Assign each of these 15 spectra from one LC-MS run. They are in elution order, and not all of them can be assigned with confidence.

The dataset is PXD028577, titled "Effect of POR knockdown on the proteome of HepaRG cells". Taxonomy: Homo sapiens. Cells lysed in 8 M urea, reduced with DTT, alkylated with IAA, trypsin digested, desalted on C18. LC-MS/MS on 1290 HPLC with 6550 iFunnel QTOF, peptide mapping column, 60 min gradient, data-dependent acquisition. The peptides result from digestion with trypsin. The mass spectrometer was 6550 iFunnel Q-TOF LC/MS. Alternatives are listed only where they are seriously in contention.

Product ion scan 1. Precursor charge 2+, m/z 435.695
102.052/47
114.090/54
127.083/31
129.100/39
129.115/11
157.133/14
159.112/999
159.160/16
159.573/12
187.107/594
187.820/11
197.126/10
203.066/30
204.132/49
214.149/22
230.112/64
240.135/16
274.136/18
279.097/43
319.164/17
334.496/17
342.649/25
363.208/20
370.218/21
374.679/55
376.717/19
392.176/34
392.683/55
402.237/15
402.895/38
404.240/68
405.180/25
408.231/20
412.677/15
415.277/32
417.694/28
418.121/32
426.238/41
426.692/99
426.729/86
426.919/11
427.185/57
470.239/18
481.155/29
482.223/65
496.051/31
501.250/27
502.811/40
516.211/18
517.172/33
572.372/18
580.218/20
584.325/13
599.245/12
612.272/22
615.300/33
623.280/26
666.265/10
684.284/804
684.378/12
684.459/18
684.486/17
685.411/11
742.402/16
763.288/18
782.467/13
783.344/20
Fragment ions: 159.11 -> a2; 187.11 -> b2; 203.07 -> internal-SD; 204.13 -> y2; 274.14 -> b3; 279.10 -> internal-DY; 319.16 -> y3; 342.65 -> y6²⁺; 392.18 -> y7²⁺; 426.69 -> precursor-H2O²⁺; 427.19 -> precursor-NH3²⁺; 481.16 -> internal-SDYD; 482.22 -> y4; 580.22 -> y5-NH3; 666.27 -> y6-H2O; 684.28 -> y6; 783.34 -> y7
Peptide call: SVSDYDGK, 0.99
Theoretical neutral mass: 869.3767 Da

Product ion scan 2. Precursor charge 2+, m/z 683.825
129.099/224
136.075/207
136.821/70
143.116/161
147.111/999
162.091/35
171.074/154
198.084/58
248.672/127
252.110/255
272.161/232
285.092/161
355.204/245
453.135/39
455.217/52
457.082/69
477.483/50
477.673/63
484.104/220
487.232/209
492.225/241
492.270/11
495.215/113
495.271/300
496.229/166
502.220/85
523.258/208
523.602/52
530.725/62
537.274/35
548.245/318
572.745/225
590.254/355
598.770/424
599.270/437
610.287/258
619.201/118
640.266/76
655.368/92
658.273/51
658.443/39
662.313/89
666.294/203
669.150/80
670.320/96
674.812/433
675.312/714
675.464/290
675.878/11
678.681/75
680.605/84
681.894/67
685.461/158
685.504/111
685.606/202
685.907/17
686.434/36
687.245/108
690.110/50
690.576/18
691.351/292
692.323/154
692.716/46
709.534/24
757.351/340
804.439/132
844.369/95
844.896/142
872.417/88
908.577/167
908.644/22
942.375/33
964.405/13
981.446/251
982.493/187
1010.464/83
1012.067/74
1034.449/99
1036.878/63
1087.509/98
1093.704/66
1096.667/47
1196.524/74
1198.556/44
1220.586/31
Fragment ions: 136.08 -> Y immonium; 143.12 -> a2; 147.11 -> y1; 272.16 -> b3; 495.22 -> y4; 523.26 -> b5; 548.25 -> y9²⁺; 590.25 -> y10-NH3²⁺; 598.77 -> y10²⁺; 599.27 -> y10²⁺ isotope; 610.29 -> b6; 640.27 -> y5-H2O; 658.27 -> y5; 674.81 -> precursor-H2O²⁺; 675.31 -> precursor-NH3²⁺; 691.35 -> b7-H2O; 692.32 -> b7-NH3; 757.35 -> y6; 844.37 -> y7; 872.42 -> b8; 964.41 -> y8-NH3; 981.45 -> y8; 1196.52 -> y10
Peptide call: AVTNHSVYC[Carbamidomethyl]STK, 0.99
Theoretical neutral mass: 1365.6347 Da

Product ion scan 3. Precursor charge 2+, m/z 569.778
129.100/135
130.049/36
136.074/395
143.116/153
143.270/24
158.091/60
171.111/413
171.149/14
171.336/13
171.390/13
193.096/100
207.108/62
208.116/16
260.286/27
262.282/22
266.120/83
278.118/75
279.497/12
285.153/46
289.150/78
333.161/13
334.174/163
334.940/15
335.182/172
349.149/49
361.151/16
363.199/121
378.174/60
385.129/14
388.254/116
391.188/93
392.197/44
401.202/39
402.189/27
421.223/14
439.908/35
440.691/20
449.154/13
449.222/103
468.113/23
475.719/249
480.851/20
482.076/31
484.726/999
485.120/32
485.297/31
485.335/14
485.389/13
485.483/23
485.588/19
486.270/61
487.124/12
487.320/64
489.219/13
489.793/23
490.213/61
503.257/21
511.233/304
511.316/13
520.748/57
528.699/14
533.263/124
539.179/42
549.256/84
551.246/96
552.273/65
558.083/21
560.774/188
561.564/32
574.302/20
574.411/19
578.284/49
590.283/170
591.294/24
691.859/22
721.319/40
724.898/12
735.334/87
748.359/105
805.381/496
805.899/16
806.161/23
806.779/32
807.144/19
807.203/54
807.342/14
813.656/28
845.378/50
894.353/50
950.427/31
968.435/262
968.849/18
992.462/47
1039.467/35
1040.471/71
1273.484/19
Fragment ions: 136.07 -> Y immonium; 143.12 -> a2; 158.09 -> y1-NH3; 171.11 -> b2; 334.17 -> b3; 349.15 -> internal-AYGG; 363.20 -> a4; 391.19 -> b4; 475.72 -> y10-H2O²⁺; 484.73 -> y10²⁺; 511.23 -> y11-H2O²⁺; 533.26 -> y5; 549.26 -> b6; 560.77 -> precursor-H2O²⁺; 590.28 -> y6; 721.32 -> b8; 748.36 -> y8; 805.38 -> y9; 845.38 -> b10-H2O; 950.43 -> y10-H2O; 968.44 -> y10; 1039.47 -> y11
Peptide call: VAYGGTGDAATR, 0.99
Theoretical neutral mass: 1137.5415 Da

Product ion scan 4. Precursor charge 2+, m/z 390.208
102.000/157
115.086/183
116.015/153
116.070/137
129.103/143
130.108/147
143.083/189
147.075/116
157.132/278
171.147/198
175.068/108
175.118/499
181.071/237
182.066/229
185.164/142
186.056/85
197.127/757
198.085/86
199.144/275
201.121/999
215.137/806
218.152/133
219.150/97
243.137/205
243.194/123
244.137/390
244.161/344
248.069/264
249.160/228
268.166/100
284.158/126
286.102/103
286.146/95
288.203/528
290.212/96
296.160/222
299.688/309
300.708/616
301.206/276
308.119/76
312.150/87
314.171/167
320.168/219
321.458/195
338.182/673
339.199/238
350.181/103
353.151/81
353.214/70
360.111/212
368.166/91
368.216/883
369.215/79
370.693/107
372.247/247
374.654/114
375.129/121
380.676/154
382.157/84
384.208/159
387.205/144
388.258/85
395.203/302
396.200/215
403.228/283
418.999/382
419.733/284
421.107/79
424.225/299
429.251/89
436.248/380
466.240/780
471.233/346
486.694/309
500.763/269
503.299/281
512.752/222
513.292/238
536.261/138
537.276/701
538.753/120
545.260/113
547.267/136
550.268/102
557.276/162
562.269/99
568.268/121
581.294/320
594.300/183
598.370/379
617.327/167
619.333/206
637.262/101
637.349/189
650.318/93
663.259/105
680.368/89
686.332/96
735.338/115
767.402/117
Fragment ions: 175.12 -> y1; 215.14 -> a2; 243.14 -> b2; 296.16 -> b3-H2O; 314.17 -> b3; 338.18 -> y2; 395.20 -> y3; 424.23 -> b5-H2O; 466.24 -> y4; 537.28 -> y5
Peptide call: ELAAGYR, 0.90
Theoretical neutral mass: 778.3974 Da

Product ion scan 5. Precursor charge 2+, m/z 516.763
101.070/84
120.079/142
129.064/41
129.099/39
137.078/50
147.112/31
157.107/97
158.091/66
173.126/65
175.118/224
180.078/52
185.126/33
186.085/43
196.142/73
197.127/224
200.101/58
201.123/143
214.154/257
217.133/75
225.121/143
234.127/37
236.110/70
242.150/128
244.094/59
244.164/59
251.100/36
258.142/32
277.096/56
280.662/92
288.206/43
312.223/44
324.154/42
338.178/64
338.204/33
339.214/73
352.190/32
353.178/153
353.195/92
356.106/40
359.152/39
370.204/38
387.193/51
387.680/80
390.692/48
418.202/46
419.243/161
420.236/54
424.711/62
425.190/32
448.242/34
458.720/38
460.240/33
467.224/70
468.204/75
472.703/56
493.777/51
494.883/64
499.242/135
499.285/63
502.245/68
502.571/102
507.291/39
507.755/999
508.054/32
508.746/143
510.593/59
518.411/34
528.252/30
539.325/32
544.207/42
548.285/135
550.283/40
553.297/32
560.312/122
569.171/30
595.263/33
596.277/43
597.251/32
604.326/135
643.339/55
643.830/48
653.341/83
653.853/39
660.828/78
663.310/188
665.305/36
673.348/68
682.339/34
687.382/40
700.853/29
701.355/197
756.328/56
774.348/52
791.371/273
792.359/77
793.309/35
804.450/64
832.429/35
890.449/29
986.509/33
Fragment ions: 101.07 -> a1; 157.11 -> y1-H2O; 158.09 -> y1-NH3; 175.12 -> y1; 214.15 -> a2; 225.12 -> b2-NH3; 242.15 -> b2; 244.09 -> internal-QD; 288.21 -> y2; 353.18 -> b3-NH3; 370.20 -> b3; 387.68 -> y6-NH3²⁺; 419.24 -> y3; 467.22 -> b4-H2O; 468.20 -> b4-NH3; 507.76 -> precursor-H2O²⁺; 548.29 -> y4; 597.25 -> b5-NH3; 663.31 -> y5; 774.35 -> y6-NH3; 791.37 -> y6
Peptide call: QLQDEMLR, 0.99
Theoretical neutral mass: 1031.5070 Da

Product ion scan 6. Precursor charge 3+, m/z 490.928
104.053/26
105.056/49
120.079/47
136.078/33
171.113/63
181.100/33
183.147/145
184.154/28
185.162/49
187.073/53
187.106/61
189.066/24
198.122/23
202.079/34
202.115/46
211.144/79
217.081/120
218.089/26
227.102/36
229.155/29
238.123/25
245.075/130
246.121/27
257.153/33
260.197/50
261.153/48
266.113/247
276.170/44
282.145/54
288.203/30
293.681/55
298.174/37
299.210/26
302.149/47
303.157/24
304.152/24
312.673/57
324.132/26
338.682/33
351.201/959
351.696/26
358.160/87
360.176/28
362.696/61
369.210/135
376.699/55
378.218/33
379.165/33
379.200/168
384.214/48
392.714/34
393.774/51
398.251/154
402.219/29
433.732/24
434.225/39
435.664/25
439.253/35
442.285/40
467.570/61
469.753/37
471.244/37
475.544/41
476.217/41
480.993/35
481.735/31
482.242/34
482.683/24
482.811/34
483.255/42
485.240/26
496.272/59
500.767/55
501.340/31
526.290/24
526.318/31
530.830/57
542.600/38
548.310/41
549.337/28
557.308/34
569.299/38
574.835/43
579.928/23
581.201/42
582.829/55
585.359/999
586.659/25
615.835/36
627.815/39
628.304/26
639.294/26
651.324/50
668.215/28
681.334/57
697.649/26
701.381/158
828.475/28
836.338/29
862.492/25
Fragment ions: 217.08 -> a2; 245.08 -> b2; 298.17 -> internal-PIS; 358.16 -> b3; 392.71 -> y7-H2O²⁺; 471.24 -> b4; 500.77 -> y9²⁺; 548.31 -> y10-H2O²⁺; 557.31 -> y10²⁺; 701.38 -> y6
Peptide call: DEILPTTPISEQK, 0.90
Theoretical neutral mass: 1469.7613 Da

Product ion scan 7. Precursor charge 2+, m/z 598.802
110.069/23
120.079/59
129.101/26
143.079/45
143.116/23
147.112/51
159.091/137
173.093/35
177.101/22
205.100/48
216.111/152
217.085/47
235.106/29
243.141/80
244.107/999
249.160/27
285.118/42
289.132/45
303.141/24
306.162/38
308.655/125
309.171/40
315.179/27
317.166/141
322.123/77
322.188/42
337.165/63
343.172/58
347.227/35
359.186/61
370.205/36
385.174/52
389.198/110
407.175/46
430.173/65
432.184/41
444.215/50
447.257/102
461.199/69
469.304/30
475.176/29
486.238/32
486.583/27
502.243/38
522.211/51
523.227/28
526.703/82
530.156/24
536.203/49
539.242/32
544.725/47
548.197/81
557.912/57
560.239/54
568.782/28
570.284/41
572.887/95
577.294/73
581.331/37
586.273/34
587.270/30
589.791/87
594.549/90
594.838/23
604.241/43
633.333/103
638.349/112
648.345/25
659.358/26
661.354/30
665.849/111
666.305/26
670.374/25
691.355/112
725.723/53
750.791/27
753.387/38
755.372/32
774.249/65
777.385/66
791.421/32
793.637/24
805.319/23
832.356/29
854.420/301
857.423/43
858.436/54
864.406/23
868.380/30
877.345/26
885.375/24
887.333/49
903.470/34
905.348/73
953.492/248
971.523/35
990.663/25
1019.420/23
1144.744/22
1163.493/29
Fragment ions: 120.08 -> F immonium; 129.10 -> y1-H2O; 147.11 -> y1; 159.09 -> W immonium; 216.11 -> a2; 244.11 -> b2; 315.18 -> a3; 343.17 -> b3; 347.23 -> y3; 570.28 -> y10²⁺; 581.33 -> y5; 589.79 -> precursor-H2O²⁺; 638.35 -> y6; 753.39 -> y7; 832.36 -> b8-H2O; 854.42 -> y8; 953.49 -> y9
Peptide call: GWVTDGFSSLK, 0.99
Theoretical neutral mass: 1195.5873 Da

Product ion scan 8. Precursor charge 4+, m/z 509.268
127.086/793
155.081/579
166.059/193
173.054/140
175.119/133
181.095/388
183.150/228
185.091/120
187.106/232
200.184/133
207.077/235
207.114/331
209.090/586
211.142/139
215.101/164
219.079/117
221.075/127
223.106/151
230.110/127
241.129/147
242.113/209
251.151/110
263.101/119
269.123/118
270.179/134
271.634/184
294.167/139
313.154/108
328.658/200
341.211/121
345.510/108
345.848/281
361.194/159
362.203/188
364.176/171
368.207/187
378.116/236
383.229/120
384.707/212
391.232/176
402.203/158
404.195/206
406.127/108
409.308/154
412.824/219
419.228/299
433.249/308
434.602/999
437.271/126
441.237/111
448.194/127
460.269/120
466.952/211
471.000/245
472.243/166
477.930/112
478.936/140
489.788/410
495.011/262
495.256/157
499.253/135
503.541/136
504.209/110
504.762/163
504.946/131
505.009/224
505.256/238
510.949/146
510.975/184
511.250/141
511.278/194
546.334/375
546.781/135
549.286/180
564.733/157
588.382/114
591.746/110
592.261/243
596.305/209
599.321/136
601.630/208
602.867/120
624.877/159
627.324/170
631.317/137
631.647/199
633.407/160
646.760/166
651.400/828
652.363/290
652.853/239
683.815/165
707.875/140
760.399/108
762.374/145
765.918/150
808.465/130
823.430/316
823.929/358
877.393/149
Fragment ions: 127.09 -> a2; 155.08 -> b2; 187.11 -> y2-NH3; 242.11 -> b3; 271.63 -> y6²⁺; 477.93 -> y14³⁺; 495.01 -> y19⁴⁺; 504.21 -> b5; 504.76 -> precursor-H2O⁴⁺; 505.01 -> precursor-NH3⁴⁺; 505.26 -> precursor-NH3⁴⁺ isotope; 510.95 -> y15³⁺; 511.28 -> y15³⁺ isotope; 549.29 -> y16³⁺; 627.32 -> y18³⁺; 652.36 -> y13²⁺; 707.88 -> y14-NH3²⁺; 765.92 -> y15²⁺; 823.43 -> y16²⁺; 823.93 -> y16²⁺ isotope
Peptide call: GPSFDVQVGLHELLGHGSGK, 0.90
Theoretical neutral mass: 2033.0330 Da

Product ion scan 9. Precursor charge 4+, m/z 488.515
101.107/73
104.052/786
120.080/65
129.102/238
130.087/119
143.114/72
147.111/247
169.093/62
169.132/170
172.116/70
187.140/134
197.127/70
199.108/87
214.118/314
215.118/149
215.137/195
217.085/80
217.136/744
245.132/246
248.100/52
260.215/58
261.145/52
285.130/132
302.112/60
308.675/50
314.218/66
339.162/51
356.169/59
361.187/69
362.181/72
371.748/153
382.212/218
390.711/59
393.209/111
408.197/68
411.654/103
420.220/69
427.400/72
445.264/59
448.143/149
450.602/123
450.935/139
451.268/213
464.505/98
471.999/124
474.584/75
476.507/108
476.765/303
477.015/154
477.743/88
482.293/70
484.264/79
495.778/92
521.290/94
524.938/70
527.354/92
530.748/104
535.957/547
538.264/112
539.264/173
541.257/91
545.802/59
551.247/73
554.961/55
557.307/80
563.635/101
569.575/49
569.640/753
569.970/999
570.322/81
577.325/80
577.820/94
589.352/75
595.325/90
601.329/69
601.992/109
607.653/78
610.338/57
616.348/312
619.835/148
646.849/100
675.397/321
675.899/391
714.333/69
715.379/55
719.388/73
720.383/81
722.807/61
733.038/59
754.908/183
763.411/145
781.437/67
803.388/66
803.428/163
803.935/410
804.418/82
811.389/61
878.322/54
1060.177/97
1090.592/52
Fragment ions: 101.11 -> K immonium; 104.05 -> M immonium; 120.08 -> F immonium; 129.10 -> y1-H2O; 130.09 -> y1-NH3; 147.11 -> y1; 217.14 -> a2; 245.13 -> b2; 356.17 -> internal-AFH; 535.96 -> y13³⁺; 538.26 -> y4; 569.64 -> y14³⁺; 569.97 -> y14³⁺ isotope; 577.33 -> y9²⁺; 714.33 -> internal-PAFHFN; 719.39 -> y11²⁺; 754.91 -> y12²⁺; 803.43 -> y13²⁺
Peptide call: MLTPAFHFNILKPYMK, 0.90
Theoretical neutral mass: 1950.0260 Da

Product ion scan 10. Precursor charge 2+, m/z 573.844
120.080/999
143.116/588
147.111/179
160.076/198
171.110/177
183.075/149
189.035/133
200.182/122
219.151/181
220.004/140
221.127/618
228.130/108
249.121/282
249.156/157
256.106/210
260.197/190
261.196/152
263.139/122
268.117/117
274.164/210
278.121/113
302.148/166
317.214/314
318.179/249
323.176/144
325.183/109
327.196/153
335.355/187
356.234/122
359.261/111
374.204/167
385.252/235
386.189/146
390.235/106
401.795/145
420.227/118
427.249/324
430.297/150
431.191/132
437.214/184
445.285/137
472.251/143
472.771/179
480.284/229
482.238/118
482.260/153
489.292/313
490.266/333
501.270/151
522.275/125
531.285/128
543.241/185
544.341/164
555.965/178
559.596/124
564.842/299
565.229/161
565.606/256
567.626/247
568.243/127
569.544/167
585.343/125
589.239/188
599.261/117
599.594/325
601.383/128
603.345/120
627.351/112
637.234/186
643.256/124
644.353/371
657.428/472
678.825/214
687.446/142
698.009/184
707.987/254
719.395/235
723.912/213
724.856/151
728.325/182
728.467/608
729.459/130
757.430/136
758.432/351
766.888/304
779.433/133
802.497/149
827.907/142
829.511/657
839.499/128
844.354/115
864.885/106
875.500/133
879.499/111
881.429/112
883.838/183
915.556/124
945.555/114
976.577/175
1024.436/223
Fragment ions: 120.08 -> F immonium; 143.12 -> a2; 147.11 -> y1; 171.11 -> b2; 260.20 -> y2; 317.21 -> y3; 318.18 -> b3; 430.30 -> y4; 472.25 -> b5-H2O; 480.28 -> y9-NH3²⁺; 490.27 -> b5; 544.34 -> y5; 564.84 -> precursor-H2O²⁺; 585.34 -> b6-H2O; 603.35 -> b6; 657.43 -> y6; 728.47 -> y7; 829.51 -> y8; 976.58 -> y9
Peptide call: GLFTAINLGLK, 0.90
Theoretical neutral mass: 1145.6808 Da

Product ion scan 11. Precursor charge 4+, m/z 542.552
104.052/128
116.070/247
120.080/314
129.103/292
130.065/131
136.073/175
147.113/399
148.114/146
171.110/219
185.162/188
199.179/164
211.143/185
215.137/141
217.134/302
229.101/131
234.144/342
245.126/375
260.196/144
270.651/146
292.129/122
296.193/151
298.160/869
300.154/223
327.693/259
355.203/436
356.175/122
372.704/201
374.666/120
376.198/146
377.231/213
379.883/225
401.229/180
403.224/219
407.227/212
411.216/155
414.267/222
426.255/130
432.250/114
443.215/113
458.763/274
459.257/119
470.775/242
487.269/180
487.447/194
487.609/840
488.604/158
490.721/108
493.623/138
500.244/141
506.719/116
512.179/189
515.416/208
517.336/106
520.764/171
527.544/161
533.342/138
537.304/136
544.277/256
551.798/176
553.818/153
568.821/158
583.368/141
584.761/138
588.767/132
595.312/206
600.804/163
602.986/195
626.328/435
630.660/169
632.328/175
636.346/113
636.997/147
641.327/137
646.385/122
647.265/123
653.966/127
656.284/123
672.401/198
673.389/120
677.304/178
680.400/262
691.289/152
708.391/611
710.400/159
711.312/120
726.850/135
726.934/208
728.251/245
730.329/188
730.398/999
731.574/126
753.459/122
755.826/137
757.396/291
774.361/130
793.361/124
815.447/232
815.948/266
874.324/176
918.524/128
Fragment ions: 120.08 -> F immonium; 129.10 -> y1-H2O; 136.07 -> Y immonium; 147.11 -> y1; 260.20 -> y2; 298.16 -> b5²⁺; 300.15 -> internal-LAD; 377.23 -> y7²⁺; 401.23 -> b3; 403.22 -> b7²⁺; 458.76 -> y8²⁺; 487.27 -> y13³⁺; 517.34 -> y5; 544.28 -> internal-PFLAD; 551.80 -> y10²⁺; 568.82 -> b10²⁺; 595.31 -> b5; 626.33 -> b11²⁺; 680.40 -> a6; 708.39 -> b6; 730.40 -> y13²⁺; 753.46 -> y7; 757.40 -> b13²⁺; 815.45 -> y15²⁺; 815.95 -> y15²⁺ isotope
Peptide call: RFPHGIPFLADYVHSLGLK, 0.99
Theoretical neutral mass: 2166.1738 Da

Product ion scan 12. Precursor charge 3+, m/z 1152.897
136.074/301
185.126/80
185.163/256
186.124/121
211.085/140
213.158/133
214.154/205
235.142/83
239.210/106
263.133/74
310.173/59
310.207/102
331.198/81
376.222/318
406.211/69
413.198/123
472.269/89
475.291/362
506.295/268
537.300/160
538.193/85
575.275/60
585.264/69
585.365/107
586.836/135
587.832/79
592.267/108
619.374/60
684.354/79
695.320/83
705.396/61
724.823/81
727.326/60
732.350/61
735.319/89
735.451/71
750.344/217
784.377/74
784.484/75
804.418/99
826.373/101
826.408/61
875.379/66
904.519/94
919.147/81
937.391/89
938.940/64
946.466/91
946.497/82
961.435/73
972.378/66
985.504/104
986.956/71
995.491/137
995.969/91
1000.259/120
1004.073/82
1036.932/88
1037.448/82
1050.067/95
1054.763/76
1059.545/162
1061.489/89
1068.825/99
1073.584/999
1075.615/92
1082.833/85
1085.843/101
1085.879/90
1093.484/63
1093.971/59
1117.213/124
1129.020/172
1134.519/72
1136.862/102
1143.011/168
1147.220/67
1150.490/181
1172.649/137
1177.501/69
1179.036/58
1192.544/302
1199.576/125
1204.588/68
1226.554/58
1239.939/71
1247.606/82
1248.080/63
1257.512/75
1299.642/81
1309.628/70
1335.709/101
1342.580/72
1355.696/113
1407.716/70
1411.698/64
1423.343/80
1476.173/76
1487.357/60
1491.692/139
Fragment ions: 136.07 -> Y immonium; 185.16 -> a2; 213.16 -> b2; 310.17 -> y2; 376.22 -> b3; 475.29 -> b4; 506.30 -> y4; 537.30 -> y9²⁺; 538.19 -> internal-YVC[Carbamidomethyl]D; 586.84 -> y10²⁺; 619.37 -> y5; 732.35 -> b6-H2O; 750.34 -> b6; 946.47 -> b8; 986.96 -> b18-H2O²⁺; 995.97 -> b18²⁺; 1059.55 -> b9; 1061.49 -> b19²⁺; 1073.58 -> y9; 1134.52 -> b20-NH3²⁺; 1143.01 -> b20²⁺; 1147.22 -> precursor-NH3³⁺; 1172.65 -> y10; 1192.54 -> b21²⁺; 1199.58 -> y21²⁺; 1247.61 -> y22-NH3²⁺; 1335.71 -> y11; 1411.70 -> y25²⁺; 1476.17 -> b26²⁺; 1491.69 -> y26²⁺
Peptide call: LVYVC[Carbamidomethyl]DPVLGDKWDGEGSMYVPEDLLPVYK, 0.90
Theoretical neutral mass: 3455.6669 Da

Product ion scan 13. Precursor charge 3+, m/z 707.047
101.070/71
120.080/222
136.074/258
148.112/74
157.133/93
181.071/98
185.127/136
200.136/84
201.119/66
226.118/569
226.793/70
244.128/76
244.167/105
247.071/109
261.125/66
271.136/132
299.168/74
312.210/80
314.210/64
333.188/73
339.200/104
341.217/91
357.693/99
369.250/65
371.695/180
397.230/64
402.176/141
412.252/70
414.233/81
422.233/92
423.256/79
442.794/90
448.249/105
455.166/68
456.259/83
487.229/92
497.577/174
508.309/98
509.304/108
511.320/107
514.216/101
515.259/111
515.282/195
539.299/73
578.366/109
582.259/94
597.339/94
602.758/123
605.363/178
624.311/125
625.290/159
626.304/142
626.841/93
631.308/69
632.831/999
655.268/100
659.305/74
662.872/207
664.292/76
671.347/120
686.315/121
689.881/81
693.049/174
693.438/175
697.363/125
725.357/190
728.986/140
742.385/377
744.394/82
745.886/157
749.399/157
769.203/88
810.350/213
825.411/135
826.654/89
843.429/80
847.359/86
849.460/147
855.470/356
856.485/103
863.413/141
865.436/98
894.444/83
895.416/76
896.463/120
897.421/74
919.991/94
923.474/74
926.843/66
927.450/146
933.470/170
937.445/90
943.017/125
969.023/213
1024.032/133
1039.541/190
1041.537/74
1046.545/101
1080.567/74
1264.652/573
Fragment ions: 101.07 -> Q immonium; 136.07 -> Y immonium; 157.13 -> a2; 185.13 -> b2; 333.19 -> y2; 339.20 -> internal-IPQ; 341.22 -> internal-NLI; 402.18 -> internal-AAC[Carbamidomethyl]V; 487.23 -> internal-C[Carbamidomethyl]VNL; 515.26 -> b5; 624.31 -> y10-NH3²⁺; 625.29 -> y4; 632.83 -> y10²⁺; 725.36 -> b7-NH3; 742.39 -> b7; 825.41 -> y6; 855.47 -> b8; 923.47 -> y15-H2O²⁺; 1039.54 -> y8; 1080.57 -> b10; 1264.65 -> y10
Peptide call: LAAC[Carbamidomethyl]VNLIPQITSIYEWK, 0.90
Theoretical neutral mass: 2118.1183 Da

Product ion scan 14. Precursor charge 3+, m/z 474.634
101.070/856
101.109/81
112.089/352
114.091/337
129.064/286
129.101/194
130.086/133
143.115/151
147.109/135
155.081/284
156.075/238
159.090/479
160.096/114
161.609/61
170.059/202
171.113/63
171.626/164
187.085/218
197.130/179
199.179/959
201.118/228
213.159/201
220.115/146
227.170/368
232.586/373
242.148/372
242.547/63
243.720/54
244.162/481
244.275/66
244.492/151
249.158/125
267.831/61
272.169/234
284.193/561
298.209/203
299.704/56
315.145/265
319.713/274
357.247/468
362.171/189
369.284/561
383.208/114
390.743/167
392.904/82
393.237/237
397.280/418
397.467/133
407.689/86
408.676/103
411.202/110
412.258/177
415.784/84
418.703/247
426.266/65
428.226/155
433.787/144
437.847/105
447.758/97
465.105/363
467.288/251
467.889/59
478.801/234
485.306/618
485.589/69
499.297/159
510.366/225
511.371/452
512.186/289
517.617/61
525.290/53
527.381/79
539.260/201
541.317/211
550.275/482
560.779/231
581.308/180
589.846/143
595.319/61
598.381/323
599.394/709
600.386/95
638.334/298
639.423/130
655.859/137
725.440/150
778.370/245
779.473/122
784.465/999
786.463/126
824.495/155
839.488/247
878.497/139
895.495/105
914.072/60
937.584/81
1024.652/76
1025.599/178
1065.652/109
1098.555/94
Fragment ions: 101.07 -> Q immonium; 129.10 -> y1-H2O; 130.09 -> y1-NH3; 147.11 -> y1; 159.09 -> W immonium; 160.10 -> W immonium isotope; 199.18 -> a2; 227.17 -> b2; 244.16 -> y2; 284.19 -> internal-LAV; 298.21 -> b3; 299.70 -> y5²⁺; 357.25 -> y3; 369.28 -> a4; 397.28 -> b4; 428.23 -> internal-LQW; 485.31 -> y4; 510.37 -> b5; 589.85 -> y10-NH3²⁺; 598.38 -> y5; 784.47 -> y6; 824.50 -> b7; 895.50 -> y7-NH3; 937.58 -> b8; 1025.60 -> y8; 1065.65 -> b9
Peptide call: ILAVLQWLQLPK, 0.99
Theoretical neutral mass: 1420.8806 Da

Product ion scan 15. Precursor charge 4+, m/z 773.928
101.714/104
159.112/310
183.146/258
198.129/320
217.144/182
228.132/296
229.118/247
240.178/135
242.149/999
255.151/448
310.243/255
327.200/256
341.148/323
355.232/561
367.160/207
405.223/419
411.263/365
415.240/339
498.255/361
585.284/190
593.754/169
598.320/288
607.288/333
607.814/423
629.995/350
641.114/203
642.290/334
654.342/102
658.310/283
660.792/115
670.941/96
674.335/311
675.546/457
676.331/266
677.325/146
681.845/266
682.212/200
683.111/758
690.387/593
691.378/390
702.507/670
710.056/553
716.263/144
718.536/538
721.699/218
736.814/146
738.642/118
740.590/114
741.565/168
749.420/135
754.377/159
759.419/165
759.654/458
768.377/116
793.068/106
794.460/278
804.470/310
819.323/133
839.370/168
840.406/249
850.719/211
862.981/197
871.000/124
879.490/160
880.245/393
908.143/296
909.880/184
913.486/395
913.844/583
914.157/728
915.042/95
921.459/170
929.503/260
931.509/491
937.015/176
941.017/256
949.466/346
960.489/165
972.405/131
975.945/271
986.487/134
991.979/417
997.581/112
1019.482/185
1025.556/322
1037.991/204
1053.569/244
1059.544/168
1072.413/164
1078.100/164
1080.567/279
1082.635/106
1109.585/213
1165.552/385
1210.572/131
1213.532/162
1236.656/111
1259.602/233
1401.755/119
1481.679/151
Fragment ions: 242.15 -> b3; 355.23 -> b4; 690.39 -> y6; 871.00 -> y16-NH3²⁺; 879.49 -> y16²⁺; 913.49 -> y26³⁺; 921.46 -> b10-NH3; 1078.10 -> y20²⁺
Peptide call: GIALPANTAEGLLNVIGMDKPLTLPDFLAK, 0.60; or something else, 0.40